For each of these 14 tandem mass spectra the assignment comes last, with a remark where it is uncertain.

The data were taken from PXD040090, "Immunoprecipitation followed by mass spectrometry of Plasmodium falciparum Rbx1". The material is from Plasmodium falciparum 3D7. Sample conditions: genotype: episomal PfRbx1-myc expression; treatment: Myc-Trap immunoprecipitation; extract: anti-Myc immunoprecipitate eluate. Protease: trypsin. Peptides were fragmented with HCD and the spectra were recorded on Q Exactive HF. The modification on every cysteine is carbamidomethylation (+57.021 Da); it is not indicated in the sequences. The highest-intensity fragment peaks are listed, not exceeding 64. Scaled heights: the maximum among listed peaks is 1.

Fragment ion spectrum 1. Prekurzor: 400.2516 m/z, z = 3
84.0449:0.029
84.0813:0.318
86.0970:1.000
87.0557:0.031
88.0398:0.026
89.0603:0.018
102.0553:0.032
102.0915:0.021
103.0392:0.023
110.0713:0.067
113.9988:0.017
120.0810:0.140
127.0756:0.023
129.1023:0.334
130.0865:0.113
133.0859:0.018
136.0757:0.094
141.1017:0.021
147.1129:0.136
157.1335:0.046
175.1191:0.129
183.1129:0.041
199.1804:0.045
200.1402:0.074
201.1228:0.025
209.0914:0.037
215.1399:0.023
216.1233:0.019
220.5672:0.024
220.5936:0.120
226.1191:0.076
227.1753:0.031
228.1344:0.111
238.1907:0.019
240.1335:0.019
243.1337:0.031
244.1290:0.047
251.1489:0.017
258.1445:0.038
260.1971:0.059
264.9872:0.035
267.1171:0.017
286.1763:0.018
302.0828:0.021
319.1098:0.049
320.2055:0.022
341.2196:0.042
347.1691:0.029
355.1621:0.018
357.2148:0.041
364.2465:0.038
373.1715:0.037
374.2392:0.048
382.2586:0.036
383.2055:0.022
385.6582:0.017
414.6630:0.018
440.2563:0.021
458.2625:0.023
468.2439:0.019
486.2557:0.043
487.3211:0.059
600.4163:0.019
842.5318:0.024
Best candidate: IDKELLLNIK
Confidence: near certain
Bond coverage: 7 of 9; Source protein: HECT-type E3 ubiquitin transferase (PF3D7_0826100, Q8IB94); Observed mass: 1197.733 Da
Peak labels: Imm-L/I at 86.10, y1-H2O at 129.10, Imm-K-NH3 at 84.08, y1 at 147.11, y1-NH3 at 130.09, y2 at 260.20, y4 at 487.32, y3 at 374.24, b4 at 486.26, int LLN at 341.22, b3 at 357.21, int DKE at 373.17, Imm-E at 102.06, Imm-N at 87.06, Imm-E-H2O at 84.04, Imm-D at 88.04, a2 at 201.12, y7 at 842.53, a4 at 458.26, y5 at 600.42, b4-H2O at 468.24, int DKE-H2O at 355.16

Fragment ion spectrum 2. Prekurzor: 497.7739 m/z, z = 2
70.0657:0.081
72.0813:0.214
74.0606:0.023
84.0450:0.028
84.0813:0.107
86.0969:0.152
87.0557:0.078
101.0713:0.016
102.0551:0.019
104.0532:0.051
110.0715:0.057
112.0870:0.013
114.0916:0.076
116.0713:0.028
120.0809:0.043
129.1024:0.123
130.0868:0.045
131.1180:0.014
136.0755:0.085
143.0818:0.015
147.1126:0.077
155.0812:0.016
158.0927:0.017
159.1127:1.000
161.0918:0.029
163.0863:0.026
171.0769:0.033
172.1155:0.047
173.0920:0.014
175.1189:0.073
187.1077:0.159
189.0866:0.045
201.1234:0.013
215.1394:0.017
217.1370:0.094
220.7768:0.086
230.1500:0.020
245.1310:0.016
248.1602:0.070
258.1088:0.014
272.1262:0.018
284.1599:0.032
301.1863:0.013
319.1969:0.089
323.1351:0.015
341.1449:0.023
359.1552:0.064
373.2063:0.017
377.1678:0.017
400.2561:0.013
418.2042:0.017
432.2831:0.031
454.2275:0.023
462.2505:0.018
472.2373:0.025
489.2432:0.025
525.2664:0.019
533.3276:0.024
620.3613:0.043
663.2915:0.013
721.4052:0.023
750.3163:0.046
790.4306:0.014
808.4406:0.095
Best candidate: SVSTSTLATK
Confidence: near certain
Bond coverage: 8 of 9; Source protein: 26S proteasome regulatory subunit RPN8, putative (PF3D7_0912900, Q8I323); Observed mass: 993.533 Da
Peak labels: a2 at 159.11, Imm-V at 72.08, b2 at 187.11, Imm-L/I at 86.10, y1-H2O at 129.10, Imm-K-NH3 at 84.08, y8 at 808.44, y3 at 319.20, y1 at 147.11, y2 at 248.16, y1-NH3 at 130.09, int ST at 189.09, y6 at 620.36, int ST-H2O at 171.08, y4 at 432.28, int ST-CO at 161.09, y5 at 533.33, Imm-T at 74.06, y7 at 721.41, y2-H2O at 230.15, int STLA at 373.21, int TL at 215.14, int STST at 377.17, int AT-H2O at 155.08, y8-H2O at 790.43, int AT at 173.09, y3-H2O at 301.19

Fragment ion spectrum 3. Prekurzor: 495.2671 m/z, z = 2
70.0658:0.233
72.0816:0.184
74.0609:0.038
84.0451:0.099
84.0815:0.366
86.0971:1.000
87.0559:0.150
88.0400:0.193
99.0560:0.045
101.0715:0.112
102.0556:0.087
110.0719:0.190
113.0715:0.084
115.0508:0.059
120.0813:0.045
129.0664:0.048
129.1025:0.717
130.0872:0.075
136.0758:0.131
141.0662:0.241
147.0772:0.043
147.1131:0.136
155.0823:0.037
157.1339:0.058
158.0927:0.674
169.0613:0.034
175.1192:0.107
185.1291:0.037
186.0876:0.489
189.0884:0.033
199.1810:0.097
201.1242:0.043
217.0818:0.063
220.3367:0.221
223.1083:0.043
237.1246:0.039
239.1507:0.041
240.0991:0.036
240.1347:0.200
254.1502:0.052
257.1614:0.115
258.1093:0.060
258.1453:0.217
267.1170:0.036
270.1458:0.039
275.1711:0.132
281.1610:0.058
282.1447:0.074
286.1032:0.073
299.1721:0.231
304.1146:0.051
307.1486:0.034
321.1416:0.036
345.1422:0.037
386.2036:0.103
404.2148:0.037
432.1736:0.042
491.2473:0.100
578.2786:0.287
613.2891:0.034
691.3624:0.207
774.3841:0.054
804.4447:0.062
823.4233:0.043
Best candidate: NAIISSEQK
Confidence: near certain
Bond coverage: 7 of 8; Source protein: Fumarate hydratase (PF3D7_0927300, Q8I2N6); Observed mass: 988.520 Da
Peak labels: Imm-L/I at 86.10, y1-H2O at 129.10, a2 at 158.09, b2 at 186.09, Imm-K-NH3 at 84.08, y5 at 578.28, b3 at 299.17, y2-NH3 at 258.15, y6 at 691.36, a1 at 87.06, y1 at 147.11, y2 at 275.17, y2-H2O at 257.16, Imm-Q at 101.07, y3-H2O at 386.20, y4 at 491.25, Imm-E-H2O at 84.05, Imm-E at 102.06, y1-NH3 at 130.09, b3-NH3 at 282.14, int SSE-H2O at 286.10, int SE at 217.08, y7 at 804.44, int EQ at 258.11, int AI-CO at 157.13, b3-H2O at 281.16, int SSE at 304.11, int IS at 201.12, int SSEQ at 432.17, y4-H2O^2 at 237.12, y3 at 404.21, int AI at 185.13, int SEQ at 345.14, int EQ-H2O at 240.10, b2-NH3 at 169.06, int SE-CO at 189.09

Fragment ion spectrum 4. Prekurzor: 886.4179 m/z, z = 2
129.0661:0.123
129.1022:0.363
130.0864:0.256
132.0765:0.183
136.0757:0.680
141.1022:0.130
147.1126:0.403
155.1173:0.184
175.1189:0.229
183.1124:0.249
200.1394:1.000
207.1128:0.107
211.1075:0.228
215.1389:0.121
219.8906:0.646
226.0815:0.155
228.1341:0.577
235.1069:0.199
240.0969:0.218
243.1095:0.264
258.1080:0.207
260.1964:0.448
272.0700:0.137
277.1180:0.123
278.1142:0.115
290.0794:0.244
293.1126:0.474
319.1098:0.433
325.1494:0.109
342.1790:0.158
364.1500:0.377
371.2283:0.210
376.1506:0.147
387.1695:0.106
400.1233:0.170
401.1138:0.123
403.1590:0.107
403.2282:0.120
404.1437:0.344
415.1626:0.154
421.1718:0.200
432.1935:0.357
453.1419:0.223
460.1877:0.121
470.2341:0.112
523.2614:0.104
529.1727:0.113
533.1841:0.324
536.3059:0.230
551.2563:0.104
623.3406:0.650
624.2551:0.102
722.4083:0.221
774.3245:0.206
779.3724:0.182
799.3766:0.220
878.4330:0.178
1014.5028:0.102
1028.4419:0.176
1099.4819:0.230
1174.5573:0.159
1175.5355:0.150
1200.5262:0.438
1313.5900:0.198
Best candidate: NLNQQCEYVSFEIK
Confidence: near certain
Bond coverage: 10 of 13; Source protein: Rhoptry neck protein 3 (PF3D7_1252100, Q8I4R5); Observed mass: 1770.821 Da
Peak labels: a2 at 200.14, Imm-Y at 136.08, y5 at 623.34, b2 at 228.13, y2 at 260.20, y1 at 147.11, int SFE at 364.15, y1-H2O at 129.10, y1-NH3 at 130.09, y4 at 536.31, b2-NH3 at 211.11, int CEY at 453.14, y6 at 722.41, y3-H2O at 371.23, y9 at 1174.56, b3 at 342.18, b4 at 470.23, b3-NH3 at 325.15, y8 at 1014.50

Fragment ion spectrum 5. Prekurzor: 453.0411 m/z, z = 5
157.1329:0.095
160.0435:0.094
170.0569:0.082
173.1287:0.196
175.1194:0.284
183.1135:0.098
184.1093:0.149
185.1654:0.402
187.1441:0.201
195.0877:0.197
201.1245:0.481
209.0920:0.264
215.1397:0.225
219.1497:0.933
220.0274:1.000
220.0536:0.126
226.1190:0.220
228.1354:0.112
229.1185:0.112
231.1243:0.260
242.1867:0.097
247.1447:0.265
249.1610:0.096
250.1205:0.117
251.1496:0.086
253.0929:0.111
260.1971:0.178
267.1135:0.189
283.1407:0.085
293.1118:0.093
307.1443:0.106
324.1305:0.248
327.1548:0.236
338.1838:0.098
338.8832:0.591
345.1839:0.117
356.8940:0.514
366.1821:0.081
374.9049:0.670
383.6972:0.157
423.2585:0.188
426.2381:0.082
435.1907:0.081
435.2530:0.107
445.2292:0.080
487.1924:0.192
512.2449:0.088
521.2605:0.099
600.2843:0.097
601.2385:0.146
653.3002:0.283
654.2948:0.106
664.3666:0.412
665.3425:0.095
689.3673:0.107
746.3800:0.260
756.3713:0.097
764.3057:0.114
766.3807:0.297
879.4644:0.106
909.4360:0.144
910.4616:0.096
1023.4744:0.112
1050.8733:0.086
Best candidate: FVITGNKHDLINYGHEYIK
Confidence: very likely
Bond coverage: 8 of 18; Source protein: 26S proteasome regulatory subunit RPN1, putative (PF3D7_0205900, O96153); Observed mass: 2260.169 Da
Peak labels: a2 at 219.15, b2 at 247.14, y6 at 746.38, y3 at 423.26, y2 at 260.20, y7 at 909.44, y5^2 at 345.18, y8 at 1023.47, y5 at 689.37, b9^3 at 338.18, y2-H2O at 242.19, y8^2 at 512.24

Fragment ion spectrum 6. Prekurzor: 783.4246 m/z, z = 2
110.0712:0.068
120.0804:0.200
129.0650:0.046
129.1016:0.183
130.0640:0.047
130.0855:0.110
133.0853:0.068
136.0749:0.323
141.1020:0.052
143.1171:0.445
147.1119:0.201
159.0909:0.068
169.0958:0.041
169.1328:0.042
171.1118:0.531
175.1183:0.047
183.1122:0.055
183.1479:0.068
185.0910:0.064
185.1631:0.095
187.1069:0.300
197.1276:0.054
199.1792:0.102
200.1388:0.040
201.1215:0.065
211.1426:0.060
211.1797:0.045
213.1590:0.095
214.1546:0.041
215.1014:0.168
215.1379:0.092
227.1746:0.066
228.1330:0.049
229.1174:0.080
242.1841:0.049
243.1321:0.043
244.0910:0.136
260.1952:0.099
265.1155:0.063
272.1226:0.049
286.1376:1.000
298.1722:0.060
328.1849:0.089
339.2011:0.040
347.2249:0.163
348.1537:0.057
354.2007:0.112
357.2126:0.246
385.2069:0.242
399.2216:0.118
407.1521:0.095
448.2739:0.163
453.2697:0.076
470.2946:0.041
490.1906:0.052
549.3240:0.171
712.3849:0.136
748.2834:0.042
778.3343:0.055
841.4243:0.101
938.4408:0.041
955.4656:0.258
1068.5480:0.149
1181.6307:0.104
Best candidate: GLDVLINEYTTSLK
Confidence: near certain
Bond coverage: 12 of 13; Source protein: phenylalanine--tRNA ligase (PF3D7_0109800, Q8I246); Observed mass: 1564.835 Da
Peak labels: b3 at 286.14, b2 at 171.11, a2 at 143.12, Imm-Y at 136.07, int DV-CO at 187.11, y8 at 955.47, a4 at 357.21, b4 at 385.21, y1 at 147.11, y1-H2O at 129.10, y5 at 549.32, int DV at 215.10, y3 at 347.22, y4 at 448.27, y9 at 1068.55, y6 at 712.38, int NE at 244.09, y1-NH3 at 130.09, y10 at 1181.63, int LI-CO at 199.18, y7 at 841.42, y2 at 260.20, int NEY at 407.15, int VL-CO at 185.16, int VL at 213.16, int LDV at 328.18, int LD at 229.12, int LI at 227.17, int SL at 201.12, int YT at 265.12, int SL-H2O at 183.11, y2-H2O at 242.18, int IN at 228.13, y8-NH3 at 938.44, int IN-CO at 200.14

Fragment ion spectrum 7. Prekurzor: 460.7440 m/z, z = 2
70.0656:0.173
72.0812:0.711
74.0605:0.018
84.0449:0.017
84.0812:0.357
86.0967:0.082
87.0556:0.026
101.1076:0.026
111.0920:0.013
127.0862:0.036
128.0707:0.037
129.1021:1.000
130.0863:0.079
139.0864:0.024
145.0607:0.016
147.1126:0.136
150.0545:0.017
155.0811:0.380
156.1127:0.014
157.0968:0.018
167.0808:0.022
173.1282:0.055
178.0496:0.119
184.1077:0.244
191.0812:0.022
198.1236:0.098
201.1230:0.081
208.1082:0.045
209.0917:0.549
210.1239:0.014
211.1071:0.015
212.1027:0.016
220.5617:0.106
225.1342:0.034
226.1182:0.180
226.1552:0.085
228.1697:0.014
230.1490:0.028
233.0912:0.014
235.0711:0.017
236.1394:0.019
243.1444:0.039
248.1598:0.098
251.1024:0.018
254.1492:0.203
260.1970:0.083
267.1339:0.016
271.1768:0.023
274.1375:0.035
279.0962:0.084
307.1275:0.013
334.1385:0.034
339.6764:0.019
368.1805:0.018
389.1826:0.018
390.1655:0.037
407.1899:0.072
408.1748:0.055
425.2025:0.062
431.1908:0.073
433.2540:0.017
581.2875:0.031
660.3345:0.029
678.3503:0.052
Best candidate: not identified
Observed mass: 919.473 Da

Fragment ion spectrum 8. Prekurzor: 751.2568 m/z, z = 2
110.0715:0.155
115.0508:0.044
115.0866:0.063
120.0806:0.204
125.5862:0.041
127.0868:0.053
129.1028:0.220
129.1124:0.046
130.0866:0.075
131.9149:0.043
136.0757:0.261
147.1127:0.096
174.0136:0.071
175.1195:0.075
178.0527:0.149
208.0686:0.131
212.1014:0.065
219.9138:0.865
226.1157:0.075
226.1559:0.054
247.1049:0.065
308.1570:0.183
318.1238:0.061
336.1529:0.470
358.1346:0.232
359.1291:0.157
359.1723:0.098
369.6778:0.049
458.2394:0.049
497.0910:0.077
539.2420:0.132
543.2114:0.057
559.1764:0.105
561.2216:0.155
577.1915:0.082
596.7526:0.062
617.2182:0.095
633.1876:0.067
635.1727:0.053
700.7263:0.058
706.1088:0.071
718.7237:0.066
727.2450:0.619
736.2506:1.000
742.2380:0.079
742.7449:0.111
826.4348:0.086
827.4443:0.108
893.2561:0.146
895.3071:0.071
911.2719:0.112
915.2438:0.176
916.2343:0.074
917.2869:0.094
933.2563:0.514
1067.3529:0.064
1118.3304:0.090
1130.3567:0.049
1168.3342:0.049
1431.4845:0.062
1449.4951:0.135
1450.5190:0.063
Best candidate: no confident match
Observed mass: 1500.499 Da

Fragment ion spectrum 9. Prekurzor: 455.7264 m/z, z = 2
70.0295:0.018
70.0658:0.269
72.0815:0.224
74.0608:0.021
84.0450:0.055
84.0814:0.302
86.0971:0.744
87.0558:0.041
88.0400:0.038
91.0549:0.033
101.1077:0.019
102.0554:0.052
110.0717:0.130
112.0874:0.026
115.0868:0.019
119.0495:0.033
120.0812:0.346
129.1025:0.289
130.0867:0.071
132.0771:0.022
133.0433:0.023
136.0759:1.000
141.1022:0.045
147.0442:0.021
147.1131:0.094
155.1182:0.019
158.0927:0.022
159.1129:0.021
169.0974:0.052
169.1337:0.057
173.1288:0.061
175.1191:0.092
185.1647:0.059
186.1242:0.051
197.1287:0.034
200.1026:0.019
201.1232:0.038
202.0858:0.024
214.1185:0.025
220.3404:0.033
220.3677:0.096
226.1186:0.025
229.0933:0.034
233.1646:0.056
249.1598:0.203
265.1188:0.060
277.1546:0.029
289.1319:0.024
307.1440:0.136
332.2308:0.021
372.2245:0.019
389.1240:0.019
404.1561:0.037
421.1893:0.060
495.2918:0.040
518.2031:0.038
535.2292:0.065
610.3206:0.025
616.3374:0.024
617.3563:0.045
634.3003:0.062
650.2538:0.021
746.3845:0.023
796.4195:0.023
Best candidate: YLVNNCK
Confidence: very likely
Bond coverage: 5 of 6; Source protein: Acyl-CoA synthetase (PF3D7_0619500, C6KT35); Observed mass: 909.438 Da
Peak labels: Imm-Y at 136.08, Imm-L/I at 86.10, Imm-K-NH3 at 84.08, y1-H2O at 129.10, Imm-V at 72.08, a2 at 249.16, y2 at 307.14, y1 at 147.11, y1-NH3 at 130.09, y4 at 535.23, y5 at 634.30, y3 at 421.19, int VN-CO at 186.12, Imm-N at 87.06, y4-NH3 at 518.20, y3-NH3 at 404.16, int NN at 229.09, b2 at 277.15, int VN at 214.12, y2-H2O at 289.13, Imm-C(cam) at 133.04, int NNC at 389.12, Imm-K at 101.11

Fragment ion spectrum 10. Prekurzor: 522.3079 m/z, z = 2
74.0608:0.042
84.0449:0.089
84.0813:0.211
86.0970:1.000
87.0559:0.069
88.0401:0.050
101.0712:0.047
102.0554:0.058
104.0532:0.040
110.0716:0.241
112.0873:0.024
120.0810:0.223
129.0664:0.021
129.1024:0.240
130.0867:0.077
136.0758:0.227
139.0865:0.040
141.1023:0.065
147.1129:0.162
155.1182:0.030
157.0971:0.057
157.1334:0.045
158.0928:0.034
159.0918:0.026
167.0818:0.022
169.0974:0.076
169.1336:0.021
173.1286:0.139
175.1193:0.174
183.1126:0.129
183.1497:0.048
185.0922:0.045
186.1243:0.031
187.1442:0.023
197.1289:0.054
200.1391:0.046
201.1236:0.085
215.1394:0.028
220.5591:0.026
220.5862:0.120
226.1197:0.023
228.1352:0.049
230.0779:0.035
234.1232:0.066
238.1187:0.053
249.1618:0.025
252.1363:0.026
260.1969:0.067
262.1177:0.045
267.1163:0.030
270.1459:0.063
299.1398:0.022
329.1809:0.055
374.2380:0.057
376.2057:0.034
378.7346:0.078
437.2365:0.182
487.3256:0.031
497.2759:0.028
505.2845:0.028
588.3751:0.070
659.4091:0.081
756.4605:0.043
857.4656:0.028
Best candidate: ISQLDIINK
Confidence: likely
Observed mass: 1042.601 Da
Peak labels: Imm-L/I at 86.10, y1-H2O at 129.10, Imm-K-NH3 at 84.08, y1 at 147.11, a2 at 173.13, b2-H2O at 183.11, Imm-Q-NH3 at 84.04, b2 at 201.12, y1-NH3 at 130.09, Imm-N at 87.06, y3 at 374.24, b3 at 329.18, Imm-D at 88.04, Imm-Q at 101.07, y4 at 487.33

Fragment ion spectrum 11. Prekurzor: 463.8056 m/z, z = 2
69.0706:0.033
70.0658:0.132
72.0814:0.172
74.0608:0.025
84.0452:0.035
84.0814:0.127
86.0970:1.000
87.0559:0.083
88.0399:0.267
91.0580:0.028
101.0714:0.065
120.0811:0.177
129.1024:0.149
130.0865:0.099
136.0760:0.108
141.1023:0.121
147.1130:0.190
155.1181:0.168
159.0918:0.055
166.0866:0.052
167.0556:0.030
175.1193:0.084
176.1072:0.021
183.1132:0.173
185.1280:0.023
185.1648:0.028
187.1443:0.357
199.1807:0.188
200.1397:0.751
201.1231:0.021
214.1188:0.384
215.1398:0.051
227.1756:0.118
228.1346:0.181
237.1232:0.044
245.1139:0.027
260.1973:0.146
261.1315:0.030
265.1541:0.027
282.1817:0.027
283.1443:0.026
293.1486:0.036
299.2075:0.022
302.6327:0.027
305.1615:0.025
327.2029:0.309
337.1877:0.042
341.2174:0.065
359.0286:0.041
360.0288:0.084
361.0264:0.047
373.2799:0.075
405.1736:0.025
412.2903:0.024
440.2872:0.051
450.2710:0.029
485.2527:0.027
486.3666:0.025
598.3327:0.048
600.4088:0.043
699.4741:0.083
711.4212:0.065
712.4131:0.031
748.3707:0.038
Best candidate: NIVNIILK
Confidence: very likely
Bond coverage: 6 of 7; Source protein: Probable ATP-dependent 6-phosphofructokinase (PF3D7_0915400, Q8I2Z8); Observed mass: 925.597 Da
Peak labels: Imm-L/I at 86.10, a2 at 200.14, int VN at 214.12, b3 at 327.20, y1 at 147.11, int II-CO at 199.18, b2 at 228.13, Imm-V at 72.08, y1-H2O at 129.10, y2 at 260.20, Imm-K-NH3 at 84.08, int II at 227.18, y1-NH3 at 130.09, a1 at 87.06, y6 at 699.47, y3 at 373.28, int NII at 341.22, int IVNI at 440.29, y5 at 600.41, y4 at 486.37, a3 at 299.21

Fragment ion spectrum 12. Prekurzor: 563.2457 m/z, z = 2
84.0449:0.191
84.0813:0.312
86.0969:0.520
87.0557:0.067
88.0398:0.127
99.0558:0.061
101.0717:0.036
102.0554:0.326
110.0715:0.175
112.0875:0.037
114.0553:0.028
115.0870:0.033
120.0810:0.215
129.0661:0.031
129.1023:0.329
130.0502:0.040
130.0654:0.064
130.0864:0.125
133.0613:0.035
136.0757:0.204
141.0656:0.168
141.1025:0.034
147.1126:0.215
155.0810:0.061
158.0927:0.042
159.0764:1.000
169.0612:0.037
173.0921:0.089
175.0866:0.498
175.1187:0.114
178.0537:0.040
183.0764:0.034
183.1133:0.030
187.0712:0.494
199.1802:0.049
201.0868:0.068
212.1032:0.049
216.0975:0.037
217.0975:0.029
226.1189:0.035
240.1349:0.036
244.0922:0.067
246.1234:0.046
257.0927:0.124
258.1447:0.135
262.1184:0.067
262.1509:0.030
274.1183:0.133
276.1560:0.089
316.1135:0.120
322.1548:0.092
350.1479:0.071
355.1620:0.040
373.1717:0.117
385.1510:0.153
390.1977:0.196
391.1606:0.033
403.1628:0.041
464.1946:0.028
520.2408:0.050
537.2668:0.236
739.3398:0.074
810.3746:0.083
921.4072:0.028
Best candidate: unassigned
Observed mass: 1124.477 Da

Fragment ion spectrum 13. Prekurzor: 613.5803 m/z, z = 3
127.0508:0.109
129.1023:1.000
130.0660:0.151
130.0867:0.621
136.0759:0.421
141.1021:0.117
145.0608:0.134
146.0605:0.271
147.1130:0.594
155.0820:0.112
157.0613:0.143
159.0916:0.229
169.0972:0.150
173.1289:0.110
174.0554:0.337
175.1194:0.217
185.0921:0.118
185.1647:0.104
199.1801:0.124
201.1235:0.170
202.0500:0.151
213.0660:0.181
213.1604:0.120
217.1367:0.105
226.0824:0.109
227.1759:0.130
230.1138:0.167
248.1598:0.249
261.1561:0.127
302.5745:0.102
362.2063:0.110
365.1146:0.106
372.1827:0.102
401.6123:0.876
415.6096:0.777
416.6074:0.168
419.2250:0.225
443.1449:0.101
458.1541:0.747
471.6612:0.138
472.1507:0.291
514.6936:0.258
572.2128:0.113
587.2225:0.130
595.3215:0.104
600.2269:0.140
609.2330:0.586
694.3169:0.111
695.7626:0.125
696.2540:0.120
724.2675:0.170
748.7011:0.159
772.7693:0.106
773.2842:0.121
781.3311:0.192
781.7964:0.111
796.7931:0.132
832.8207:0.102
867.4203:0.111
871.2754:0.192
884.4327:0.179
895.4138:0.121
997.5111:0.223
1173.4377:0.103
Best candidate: no confident match
Observed mass: 1837.719 Da

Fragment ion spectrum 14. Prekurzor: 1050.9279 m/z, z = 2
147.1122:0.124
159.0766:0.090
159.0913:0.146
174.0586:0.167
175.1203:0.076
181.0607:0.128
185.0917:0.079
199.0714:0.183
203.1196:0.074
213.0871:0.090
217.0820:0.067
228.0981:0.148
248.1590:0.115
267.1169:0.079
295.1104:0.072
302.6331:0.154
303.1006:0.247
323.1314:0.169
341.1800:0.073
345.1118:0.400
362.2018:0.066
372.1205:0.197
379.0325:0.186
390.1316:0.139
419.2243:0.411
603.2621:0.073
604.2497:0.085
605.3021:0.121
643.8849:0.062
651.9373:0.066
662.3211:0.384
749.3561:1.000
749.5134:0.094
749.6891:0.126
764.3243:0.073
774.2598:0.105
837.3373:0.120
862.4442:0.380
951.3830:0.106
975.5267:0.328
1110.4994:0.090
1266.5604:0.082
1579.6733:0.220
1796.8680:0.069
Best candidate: no peptide assigned
Observed mass: 2099.841 Da